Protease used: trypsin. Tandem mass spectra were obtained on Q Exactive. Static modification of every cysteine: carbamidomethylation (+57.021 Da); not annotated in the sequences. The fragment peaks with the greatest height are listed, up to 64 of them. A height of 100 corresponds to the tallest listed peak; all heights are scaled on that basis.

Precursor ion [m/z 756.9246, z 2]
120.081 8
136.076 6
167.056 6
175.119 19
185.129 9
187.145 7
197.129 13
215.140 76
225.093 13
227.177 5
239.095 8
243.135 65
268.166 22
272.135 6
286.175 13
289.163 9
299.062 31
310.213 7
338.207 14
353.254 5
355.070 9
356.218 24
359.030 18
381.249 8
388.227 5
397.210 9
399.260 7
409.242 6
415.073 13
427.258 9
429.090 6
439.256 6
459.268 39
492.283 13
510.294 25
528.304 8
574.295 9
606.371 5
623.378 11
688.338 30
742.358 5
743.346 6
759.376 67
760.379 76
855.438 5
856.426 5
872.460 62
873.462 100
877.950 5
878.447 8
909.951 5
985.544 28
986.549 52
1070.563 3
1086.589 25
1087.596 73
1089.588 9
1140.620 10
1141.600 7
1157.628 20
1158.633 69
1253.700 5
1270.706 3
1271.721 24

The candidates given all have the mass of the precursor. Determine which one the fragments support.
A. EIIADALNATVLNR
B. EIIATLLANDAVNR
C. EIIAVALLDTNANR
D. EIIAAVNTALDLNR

The answer is B. Per candidate, the matched b and y ions number 8 for A, 16 for B, 8 for C and 8 for D.

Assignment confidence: very high, 99%
Fragment annotation:
| m/z | ion |
|---|---|
| 175.119 | y1 +R |
| 289.163 | y2 +N |
| 388.227 | y3 +V |
| 459.268 | y4 +A |
| 574.295 | y5 +D |
| 688.338 | y6 +N |
| 759.376 | y7 +A |
| 872.460 | y8 +L |
| 985.544 | y9 +L |
| 1086.589 | y10 +T |
| 1157.628 | y11 +A |
| 1270.706 | y12 +I |
| 243.135 | b2 +EI |
| 356.218 | b3 +I |
| 427.258 | b4 +A |
| 528.304 | b5 +T |
| 272.135 | y2-NH3 |
| 855.438 | y8-NH3 |
| 338.207 | b3-H2O |
| 409.242 | b4-H2O |
| 510.294 | b5-H2O |
| 623.378 | b6-H2O |
| 215.140 | a2 |
| 399.260 | a4 |
| 185.129 | IA internal |
| 227.177 | II internal |
| 268.166 | IAT-H2O internal |
| 286.175 | IAT internal |